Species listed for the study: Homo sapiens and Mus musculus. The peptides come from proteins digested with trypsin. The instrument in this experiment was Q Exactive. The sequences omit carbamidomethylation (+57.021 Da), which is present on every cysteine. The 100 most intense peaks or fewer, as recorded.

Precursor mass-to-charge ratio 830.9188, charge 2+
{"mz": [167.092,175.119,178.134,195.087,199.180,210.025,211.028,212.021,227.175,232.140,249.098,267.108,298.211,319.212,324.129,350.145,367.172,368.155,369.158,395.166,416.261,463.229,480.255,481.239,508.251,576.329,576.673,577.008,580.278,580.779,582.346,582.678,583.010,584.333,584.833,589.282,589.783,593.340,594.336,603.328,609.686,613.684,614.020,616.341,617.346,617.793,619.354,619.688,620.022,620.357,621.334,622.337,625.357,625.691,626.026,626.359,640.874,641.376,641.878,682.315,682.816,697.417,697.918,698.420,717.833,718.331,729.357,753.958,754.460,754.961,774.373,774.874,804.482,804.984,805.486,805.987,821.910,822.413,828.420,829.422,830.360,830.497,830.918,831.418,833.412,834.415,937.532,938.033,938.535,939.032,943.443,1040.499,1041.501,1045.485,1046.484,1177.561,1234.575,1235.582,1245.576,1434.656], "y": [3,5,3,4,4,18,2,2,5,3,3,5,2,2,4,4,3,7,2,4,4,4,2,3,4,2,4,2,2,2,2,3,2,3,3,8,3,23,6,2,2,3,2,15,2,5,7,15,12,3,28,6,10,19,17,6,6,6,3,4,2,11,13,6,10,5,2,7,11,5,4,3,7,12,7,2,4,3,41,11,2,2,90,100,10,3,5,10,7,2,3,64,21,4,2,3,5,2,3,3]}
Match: LLAEGHPDPDAELQR, 99%
Calculated mass: 1659.8216 Da; Precursor mass error: +0.8 ppm; Bonds covered: 11 of 14; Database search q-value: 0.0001; Measured neutral mass: 1659.823 Da; Order not shown by the fragments: P9-D10, A11-E12, L13-Q14
Explained peaks: precursor(2+) isotope = 831.418, precursor(2+) = 830.918, y_9 = 1040.499, y_7 = 828.420, b_6 = 621.334, a_6 = 593.340, y_9 isotope = 1041.501, y_5 = 616.341, y_7 isotope = 829.422, b_8 = 833.412, y_13(2+) = 717.833, y_10(2+) = 589.282, b_6 isotope = 622.337, b_2 = 227.175, y_11(2+) = 617.793, y_1 = 175.119, y_13(2+) isotope = 718.331, y_11 = 1234.575, int(GH) = 195.087, y_12(2+) = 682.315, b_10 = 1045.485, int(HPD) = 350.145, y_3 = 416.261, a_2 = 199.180, precursor-H2O(2+) = 821.910, int(AEGH) = 395.166, int(EGH) = 324.129, y_14(2+) = 774.373, precursor-H2O(2+) isotope = 822.413, b_8 isotope = 834.415, y_10 = 1177.561, y_8 = 943.443, y_10(2+) isotope = 589.783, int(GH-CO) = 167.092, y_13 = 1434.656, y_14(2+) isotope = 774.874, b_12 = 1245.576, y_10-H2O(2+) = 580.278, b_3 = 298.211, y_5 isotope = 617.346, y_11 isotope = 1235.582, y_12(2+) isotope = 682.816, b_6-H2O = 603.328, b_10 isotope = 1046.484, y_10-H2O(2+) isotope = 580.779